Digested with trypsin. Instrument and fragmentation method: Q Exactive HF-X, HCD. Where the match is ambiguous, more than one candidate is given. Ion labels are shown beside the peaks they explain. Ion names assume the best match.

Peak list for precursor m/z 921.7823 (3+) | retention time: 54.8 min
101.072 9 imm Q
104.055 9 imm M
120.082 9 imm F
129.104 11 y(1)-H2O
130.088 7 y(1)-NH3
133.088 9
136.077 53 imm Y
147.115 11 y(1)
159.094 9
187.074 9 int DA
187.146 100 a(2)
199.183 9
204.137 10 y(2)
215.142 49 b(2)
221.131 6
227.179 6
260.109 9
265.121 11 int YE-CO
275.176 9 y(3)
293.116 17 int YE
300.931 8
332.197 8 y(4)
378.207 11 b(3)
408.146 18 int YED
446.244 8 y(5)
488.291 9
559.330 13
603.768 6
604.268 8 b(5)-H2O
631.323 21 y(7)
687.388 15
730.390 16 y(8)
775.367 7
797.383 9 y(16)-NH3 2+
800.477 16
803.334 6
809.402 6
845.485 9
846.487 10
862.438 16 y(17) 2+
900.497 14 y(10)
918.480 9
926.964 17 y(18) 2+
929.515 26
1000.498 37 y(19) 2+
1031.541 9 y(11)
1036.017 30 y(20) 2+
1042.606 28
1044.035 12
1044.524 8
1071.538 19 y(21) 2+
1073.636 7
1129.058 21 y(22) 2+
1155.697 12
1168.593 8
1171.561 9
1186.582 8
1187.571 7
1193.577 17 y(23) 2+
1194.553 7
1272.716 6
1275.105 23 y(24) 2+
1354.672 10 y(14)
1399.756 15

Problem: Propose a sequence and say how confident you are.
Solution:
- TLYEDAAFELQQGEHMGIVGQNGAGK	firm, 99%